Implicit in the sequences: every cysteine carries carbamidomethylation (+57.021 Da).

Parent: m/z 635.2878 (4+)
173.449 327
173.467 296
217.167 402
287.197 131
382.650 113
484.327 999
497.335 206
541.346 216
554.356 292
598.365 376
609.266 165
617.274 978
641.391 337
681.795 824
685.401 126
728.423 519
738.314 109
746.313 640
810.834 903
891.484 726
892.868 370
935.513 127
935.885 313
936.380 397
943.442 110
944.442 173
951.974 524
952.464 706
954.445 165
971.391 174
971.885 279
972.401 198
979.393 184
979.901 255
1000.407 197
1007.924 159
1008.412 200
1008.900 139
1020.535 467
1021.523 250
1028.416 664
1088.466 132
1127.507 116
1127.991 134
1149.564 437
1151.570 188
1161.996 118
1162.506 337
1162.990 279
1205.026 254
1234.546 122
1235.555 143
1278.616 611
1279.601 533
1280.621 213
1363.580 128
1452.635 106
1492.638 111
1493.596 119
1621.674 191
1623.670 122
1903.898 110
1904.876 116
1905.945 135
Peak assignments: 287.197 z2, 1088.466 z11, 609.266 z12^2+, 738.314 z14^2+, 971.391 z18^2+, 1028.416 z20^2+, 1161.996 z23^2+, 217.167 c2, 484.327 c5, 541.346 c6, 598.365 c7, 685.401 c8, 935.513 c10, 1205.026 c24^2+, 971.885 z18^2+ isotope
Ranking:
#1 KAGPLGGSSYEEEEEEEGGGGGERK, probability 90%
Molecular formula: C103H160N30O45
Calculated mass: 2537.1154 Da
Mass error: +2.6 ppm
Bond coverage: 11 of 24
Protein match: Nectin-1 (Nectin1, Q9JKF6)
Protein positions: 426-450

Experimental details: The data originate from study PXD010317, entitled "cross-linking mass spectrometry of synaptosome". Taxon: Mus musculus. The sample: run type: fraction series; strain: C57BL/6; material: cerebellum; extract: synaptosome fraction; treatment: DSSO cross-linking; fraction: SCX fraction 19. Digestion protease: trypsin. The instrument in this experiment was LTQ Orbitrap Elite; ions were fragmented by ETD.